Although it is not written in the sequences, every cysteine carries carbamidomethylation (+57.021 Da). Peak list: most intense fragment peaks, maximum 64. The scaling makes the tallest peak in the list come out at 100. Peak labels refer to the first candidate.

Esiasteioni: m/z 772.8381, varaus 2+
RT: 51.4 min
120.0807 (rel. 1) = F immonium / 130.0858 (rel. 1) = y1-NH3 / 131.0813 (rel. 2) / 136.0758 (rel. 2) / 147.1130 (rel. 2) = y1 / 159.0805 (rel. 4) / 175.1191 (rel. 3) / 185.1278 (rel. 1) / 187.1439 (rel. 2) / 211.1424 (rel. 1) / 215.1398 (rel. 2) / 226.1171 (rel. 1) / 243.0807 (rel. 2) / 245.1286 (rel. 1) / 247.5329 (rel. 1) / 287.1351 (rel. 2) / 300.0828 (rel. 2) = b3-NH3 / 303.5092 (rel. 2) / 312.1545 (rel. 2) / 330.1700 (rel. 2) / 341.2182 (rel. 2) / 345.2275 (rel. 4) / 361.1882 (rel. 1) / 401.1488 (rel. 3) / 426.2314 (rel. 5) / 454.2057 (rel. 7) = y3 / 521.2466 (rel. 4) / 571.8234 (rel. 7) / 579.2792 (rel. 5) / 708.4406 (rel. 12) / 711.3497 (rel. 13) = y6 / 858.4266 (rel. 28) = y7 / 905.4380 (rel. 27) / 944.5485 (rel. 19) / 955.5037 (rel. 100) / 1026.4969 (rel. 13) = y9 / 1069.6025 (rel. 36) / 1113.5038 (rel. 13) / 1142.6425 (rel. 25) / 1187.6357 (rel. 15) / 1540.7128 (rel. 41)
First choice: NSDDSAPFSGLCFK (probable, 90%)
Elemental formula: C66H97N17O24S
Calculated monoisotopic mass: 1543.6613 Da
Intensity explained: 16%
Bond coverage: 5 of 13
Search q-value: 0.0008
Protein match: Elongation factor G, chloroplastic (CHLRE_02g076250v5, A0A2K3E076)
Taxon: Chlamydomonas reinhardtii

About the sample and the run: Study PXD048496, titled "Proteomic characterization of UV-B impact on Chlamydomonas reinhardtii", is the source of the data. The sample was taken from Chlamydomonas reinhardtii. Cells disrupted with glass beads; membrane-enriched pellet solubilized in SDS/Laemmli, stacked in NuPAGE gel, in-gel trypsin digestion; nanoLC-MS/MS on a C18 column with 120-min gradient, Q Exactive HF, label-free. Conditions of this sample: material: cells, membrane-enriched pellet; treatment: UV-B; time: 16 h; medium: High Salt Medium. The proteins had been digested by trypsin. The instrument in this experiment was Q Exactive HF.